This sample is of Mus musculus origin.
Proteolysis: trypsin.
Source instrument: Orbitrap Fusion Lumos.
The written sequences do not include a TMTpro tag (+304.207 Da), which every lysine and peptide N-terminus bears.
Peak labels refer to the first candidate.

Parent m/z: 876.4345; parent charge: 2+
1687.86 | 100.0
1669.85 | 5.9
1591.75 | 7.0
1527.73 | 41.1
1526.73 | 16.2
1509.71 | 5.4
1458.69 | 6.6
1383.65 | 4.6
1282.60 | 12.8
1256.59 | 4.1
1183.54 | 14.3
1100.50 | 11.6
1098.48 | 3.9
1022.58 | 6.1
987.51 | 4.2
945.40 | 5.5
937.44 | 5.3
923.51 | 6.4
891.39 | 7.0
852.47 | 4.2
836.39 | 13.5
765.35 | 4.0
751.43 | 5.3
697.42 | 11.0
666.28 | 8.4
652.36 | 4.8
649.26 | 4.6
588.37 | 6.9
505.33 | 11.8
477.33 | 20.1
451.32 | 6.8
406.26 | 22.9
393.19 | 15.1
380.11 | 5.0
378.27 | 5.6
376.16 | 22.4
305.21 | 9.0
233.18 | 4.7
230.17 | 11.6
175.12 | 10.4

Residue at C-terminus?
The residue is arginine (R).

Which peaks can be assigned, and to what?
  175.12 y(1)
  393.19 y(2)
  666.28 y(5)
  765.35 y(6)
  836.39 y(7)
  937.44 y(8)
  1100.50 y(9)
  406.26 b(1)
  505.33 b(2)
  652.36 b(3)
  987.51 b(6)
  376.16 y(2)-NH3
  649.26 y(5)-NH3
  1183.54 y(10)-CH4SO
  1282.60 y(11)-CH4SO
  588.37 b(3)-CH4SO
  751.43 b(4)-CH4SO
  852.47 b(5)-CH4SO
  923.51 b(6)-CH4SO
  1022.58 b(7)-CH4SO
  378.27 a(1)
  477.33 a(2)
  305.21 whole tag

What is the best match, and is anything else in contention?
TVM(+15.99)YTAVGSEW(+31.99)R, 0.90